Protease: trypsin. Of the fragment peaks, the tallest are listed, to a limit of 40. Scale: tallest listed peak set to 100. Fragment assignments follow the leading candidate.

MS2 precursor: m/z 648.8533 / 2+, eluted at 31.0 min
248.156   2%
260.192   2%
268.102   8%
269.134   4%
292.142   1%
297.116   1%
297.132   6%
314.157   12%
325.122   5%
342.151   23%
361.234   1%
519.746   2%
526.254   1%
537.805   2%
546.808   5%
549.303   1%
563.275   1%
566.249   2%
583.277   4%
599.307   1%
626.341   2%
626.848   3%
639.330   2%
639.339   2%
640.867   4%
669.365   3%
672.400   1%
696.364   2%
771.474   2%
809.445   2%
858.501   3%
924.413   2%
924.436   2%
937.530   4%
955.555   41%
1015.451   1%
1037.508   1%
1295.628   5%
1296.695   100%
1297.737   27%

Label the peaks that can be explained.
260.192 [y2+], 314.157 [a2+], 342.151 [b2+], 537.805 [y10-H2O++], 546.808 [y10++], 583.277 [int(PSVNQG)], 672.400 [y6+], 771.474 [y7+], 858.501 [y8+], 924.436 [b8+], 937.530 [y9-H2O+], 955.555 [y9+], 1037.508 [b9+], 1296.695 [parent+]

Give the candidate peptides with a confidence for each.
1) [Carbamidomethyl]-FHPSVNQGILK - 85%
2) none of these - 15%

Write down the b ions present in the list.
b2, b8 and b9.

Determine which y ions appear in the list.
y2, y6, y7, y8, y9 and y10.